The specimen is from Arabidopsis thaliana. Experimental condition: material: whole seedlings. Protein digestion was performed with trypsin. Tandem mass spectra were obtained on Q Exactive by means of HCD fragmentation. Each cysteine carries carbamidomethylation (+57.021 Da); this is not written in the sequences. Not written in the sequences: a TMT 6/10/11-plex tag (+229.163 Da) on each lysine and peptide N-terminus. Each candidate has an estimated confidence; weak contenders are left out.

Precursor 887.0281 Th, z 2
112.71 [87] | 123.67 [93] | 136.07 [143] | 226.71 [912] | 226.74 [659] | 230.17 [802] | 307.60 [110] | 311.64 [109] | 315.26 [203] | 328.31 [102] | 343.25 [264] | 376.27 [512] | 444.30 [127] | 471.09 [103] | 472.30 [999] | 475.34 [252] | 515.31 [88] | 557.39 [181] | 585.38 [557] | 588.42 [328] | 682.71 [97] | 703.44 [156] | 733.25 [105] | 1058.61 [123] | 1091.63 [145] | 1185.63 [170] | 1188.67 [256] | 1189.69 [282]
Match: IELPTWTDIVK
Chance of being right: 0.99
Modified residues: only the fixed ones | Elemental formula: C78[13C]8H139N15[15N]2O22 | Calculated monoisotopic mass: 1772.0490 Da | Bond coverage: 8 of 10 | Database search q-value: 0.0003 | Measured neutral mass: 1772.042 Da
Marked peaks: [(230.17, "whole tag"), (315.26, "a1"), (343.25, "b1"), (376.27, "y1"), (444.30, "a2"), (472.30, "b2"), (475.34, "y2"), (557.39, "a3"), (585.38, "b3"), (588.42, "y3"), (703.44, "y4"), (1091.63, "y7"), (1185.63, "b8"), (1188.67, "y8")]